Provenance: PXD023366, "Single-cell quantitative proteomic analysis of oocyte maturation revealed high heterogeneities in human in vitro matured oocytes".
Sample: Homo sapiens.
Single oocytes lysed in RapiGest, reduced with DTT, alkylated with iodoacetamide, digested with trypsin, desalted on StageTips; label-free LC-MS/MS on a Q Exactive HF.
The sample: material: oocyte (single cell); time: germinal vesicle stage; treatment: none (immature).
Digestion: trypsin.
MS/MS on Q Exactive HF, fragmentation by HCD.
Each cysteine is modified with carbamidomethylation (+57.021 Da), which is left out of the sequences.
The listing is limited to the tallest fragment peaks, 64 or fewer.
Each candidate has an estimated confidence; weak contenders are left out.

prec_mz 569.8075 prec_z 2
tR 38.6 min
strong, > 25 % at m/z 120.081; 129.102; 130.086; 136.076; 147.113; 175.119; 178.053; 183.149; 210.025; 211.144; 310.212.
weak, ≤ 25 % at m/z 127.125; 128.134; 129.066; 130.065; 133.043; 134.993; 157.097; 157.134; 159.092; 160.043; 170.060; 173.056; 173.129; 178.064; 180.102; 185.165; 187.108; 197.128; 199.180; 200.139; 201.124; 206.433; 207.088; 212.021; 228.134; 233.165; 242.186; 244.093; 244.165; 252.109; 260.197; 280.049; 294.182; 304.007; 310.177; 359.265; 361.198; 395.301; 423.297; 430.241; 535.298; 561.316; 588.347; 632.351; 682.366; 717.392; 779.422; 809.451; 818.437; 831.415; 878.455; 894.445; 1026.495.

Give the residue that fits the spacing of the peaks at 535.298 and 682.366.
The interval measures 147.068 and matches phenylalanine (F), residue mass 147.068.

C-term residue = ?
Residue: lysine (K).

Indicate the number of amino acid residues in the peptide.
It contains 9 residues.

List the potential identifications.
HNLGIFYFK
Confidence: very strong

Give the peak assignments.
* 120.081 = imm(F)
* 129.102 = y1-H2O
* 130.086 = y1-NH3
* 136.076 = imm(Y)
* 147.113 = y1
* 252.109 = b2
* 294.182 = y2
* 535.298 = b5
* 682.366 = b6
* 717.392 = y5